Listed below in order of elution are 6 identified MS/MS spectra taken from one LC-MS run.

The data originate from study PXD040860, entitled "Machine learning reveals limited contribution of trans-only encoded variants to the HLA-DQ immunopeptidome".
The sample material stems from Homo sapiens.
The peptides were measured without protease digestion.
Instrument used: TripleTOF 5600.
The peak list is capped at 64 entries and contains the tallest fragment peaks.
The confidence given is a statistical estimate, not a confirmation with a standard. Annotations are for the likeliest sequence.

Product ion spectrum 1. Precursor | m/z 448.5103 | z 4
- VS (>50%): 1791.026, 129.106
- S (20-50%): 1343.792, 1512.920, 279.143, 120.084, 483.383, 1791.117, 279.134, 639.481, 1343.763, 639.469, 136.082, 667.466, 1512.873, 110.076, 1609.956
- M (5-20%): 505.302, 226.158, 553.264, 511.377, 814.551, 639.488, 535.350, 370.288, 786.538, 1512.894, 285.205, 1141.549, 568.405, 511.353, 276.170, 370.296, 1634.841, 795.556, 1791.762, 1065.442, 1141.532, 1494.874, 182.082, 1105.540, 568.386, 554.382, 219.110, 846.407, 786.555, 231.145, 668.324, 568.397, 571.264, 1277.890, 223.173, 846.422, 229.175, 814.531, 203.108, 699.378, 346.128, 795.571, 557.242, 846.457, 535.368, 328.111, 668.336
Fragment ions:
y_1 +Y 182.082
y_2 +P 279.134
b_2 +RK 285.205
b_4 +II 511.377
b_5 +G 568.397
b_6 +V 667.466
b_7 +F 814.531
b_13 1512.894
b_14 +P 1609.956
b_13-18 1494.874
a_3 370.296
a_4 483.383
a_6 639.469
a_7 786.538
parent 1791.026
imm. F 120.084
Candidates, best first: {"RKIIGVFKPKSEEPY": "99%"}
Protein match: Phosphatidylinositol 4-kinase type 2-beta (PI4K2B, Q8TCG2)
Observed mass: 1790.012 Da

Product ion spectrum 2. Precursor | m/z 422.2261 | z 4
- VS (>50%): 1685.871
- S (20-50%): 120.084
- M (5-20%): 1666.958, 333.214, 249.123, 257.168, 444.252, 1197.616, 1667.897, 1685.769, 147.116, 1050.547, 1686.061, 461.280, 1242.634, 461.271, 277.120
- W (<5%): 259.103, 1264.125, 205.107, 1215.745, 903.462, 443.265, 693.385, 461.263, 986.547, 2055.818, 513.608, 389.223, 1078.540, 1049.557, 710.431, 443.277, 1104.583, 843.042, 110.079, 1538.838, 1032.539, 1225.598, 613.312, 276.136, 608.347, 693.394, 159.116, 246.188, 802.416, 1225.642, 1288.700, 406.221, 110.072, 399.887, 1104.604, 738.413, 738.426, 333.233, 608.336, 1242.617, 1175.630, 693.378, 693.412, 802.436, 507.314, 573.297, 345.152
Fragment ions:
y_1 +K 147.116
y_2 +V 246.188
y_3 +S 333.214
y_4 +Q 461.271
y_5 +F 608.336
y_13 1538.838
y_13^3 513.608
b_2 +FE 277.120
b_9 1078.540
b_10 +F 1225.598
b_10^2 613.312
y_4-18 443.265
y_4-17 444.252
b_2-18 259.103
a_1 120.084
a_2 249.123
a_9 1050.547
a_10 1197.616
parent-64^4 406.221
parent 1685.871
IFQ internal 389.223
Candidates, best first: {"FEEM[+15.9949]RKAGIFQSVK": "99%"}
Protein match: Cytochrome c oxidase subunit 6C (COX6C, P09669)
Observed mass: 1684.875 Da

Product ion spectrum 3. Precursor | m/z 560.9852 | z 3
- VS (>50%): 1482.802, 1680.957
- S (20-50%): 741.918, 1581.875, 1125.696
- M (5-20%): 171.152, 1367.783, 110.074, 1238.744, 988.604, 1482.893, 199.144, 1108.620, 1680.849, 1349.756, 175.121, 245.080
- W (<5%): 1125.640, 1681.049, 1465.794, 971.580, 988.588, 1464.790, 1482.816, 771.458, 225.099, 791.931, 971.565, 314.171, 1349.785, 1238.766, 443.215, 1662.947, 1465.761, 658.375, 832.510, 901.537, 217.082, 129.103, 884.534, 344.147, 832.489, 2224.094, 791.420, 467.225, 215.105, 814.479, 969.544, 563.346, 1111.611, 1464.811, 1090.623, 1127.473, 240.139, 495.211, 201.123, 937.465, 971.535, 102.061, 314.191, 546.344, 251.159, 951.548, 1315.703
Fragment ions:
y_1 +R 175.121
y_4 +KSR 546.344
y_7 +LIE 901.537
y_8 +S 988.588
y_9 +H 1125.640
y_9^2 563.346
y_10 +I 1238.744
y_11 +E 1367.783
y_12 +D 1482.802
y_12^2 741.918
y_13 +V 1581.875
y_13^2 791.420
b_2 +VV 199.144
b_3 +D 314.171
b_4 +E 443.215
y_2-17 314.191
y_3-17^2 201.123
y_5-17 658.375
y_6-17 771.458
y_7-17 884.534
y_8-17 971.565
y_9-17 1108.620
y_11-18 1349.756
y_12-18 1464.790
y_12-17 1465.761
a_2 171.152
parent 1680.957
VD internal 215.105
DE-28 internal 217.082
HS internal 225.099
DE internal 245.080
VDE internal 344.147
EIHS internal 467.225
imm. H 110.074
y_13^2+i 791.931
y_12-18+i 1465.794
Candidates, best first: {"VVDEIHSLIEKSRR": "99%"}
Protein match: Interleukin-18 receptor 1 (IL18R1, Q13478)
Observed mass: 1679.934 Da

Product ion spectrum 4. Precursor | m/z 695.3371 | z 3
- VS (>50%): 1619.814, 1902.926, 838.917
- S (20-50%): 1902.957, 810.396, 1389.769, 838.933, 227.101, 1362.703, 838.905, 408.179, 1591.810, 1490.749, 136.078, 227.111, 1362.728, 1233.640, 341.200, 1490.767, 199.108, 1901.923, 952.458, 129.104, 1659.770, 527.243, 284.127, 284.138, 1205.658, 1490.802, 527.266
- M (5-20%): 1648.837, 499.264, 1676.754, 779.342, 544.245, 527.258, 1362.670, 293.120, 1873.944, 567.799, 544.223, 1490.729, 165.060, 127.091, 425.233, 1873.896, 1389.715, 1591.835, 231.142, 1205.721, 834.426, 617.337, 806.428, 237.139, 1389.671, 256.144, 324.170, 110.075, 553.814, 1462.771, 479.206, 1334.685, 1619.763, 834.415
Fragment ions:
y_3 +PEY 408.179
y_13^2 779.342
b_3 +SPR 341.200
b_5 +GE 527.258
b_10^2 567.799
b_11 +V 1233.640
b_11^2 617.337
b_12 +E 1362.703
b_13 +Q 1490.749
b_14 +E 1619.814
b_14^2 810.396
b_15 +G 1676.754
b_15^2 838.905
b_17 +PE 1902.926
y_2-18 293.120
b_3-17 324.170
b_8-17 834.426
b_15-17 1659.770
a_5 499.264
a_11 1205.658
a_12 1334.685
a_13 1462.771
a_14 1591.810
a_15 1648.837
GEP internal 284.127
imm. Y 136.078
Candidates, best first: {"SPRGEPRAPWVEQEGPEY": "99%"}
Protein match: HLA class I histocompatibility antigen, C alpha chain (HLA-C, P10321)
Observed mass: 2082.989 Da

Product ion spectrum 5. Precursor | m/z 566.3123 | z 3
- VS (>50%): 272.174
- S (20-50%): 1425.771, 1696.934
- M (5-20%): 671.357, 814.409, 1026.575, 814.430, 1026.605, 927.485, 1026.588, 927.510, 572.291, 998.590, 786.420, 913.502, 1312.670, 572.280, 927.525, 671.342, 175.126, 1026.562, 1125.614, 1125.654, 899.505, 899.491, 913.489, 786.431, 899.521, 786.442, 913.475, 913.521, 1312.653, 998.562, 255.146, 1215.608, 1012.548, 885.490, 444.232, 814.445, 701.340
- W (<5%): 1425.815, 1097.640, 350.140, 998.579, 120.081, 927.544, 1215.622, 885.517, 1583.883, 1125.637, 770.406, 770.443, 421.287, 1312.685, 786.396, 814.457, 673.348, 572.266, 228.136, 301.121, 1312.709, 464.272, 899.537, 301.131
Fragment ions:
y_1 +R 175.126
y_2 +P 272.174
y_4 +GD 444.232
y_5 +Q 572.280
y_6 +V 671.342
y_7 +V 770.406
y_14 1583.883
b_7 814.430
b_8 +L 927.510
b_8^2 464.272
b_9 +V 1026.575
b_10 +V 1125.637
b_13 +QGD 1425.771
y_2-17 255.146
y_9-18 1012.548
a_7 786.431
a_8 899.521
a_9 998.590
a_10 1097.640
parent 1696.934
QGD internal 301.121
PQDRGF internal 701.340
imm. F 120.081
Candidates, best first: {"LPQDRGFLVVQGDPR": "99%"}
Protein match: Sortilin-related receptor (SORL1, Q92673)
Observed mass: 1695.915 Da

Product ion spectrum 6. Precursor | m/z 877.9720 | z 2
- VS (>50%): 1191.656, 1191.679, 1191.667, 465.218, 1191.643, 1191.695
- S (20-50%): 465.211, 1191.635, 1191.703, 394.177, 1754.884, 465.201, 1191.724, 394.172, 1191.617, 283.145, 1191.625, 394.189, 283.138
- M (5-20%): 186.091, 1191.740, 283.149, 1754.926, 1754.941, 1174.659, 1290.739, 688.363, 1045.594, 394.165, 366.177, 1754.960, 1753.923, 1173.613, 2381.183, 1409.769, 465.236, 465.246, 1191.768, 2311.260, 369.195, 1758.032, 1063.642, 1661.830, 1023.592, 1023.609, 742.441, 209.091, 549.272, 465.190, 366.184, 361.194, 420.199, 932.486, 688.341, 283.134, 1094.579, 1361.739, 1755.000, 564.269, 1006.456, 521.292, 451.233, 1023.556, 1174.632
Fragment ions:
y_6 742.441
y_9 +GSH 1023.556
y_10 +A 1094.579
y_11 +P 1191.656
y_12 +V 1290.739
y_13 +A 1361.739
b_2 +[-17.0265]-QP 209.091
b_4 +GQ 394.172
b_5 +A 465.211
b_6 +V 564.269
y_11-18 1173.613
y_11-17 1174.632
a_4 366.177
parent 1754.926
Candidates, best first: {"[-17.0265]-QPGQAVPAGSHVRLNLQ": "90%"}
Protein match: Nucleotide exchange factor SIL1 (SIL1, Q9H173)
Observed mass: 1753.929 Da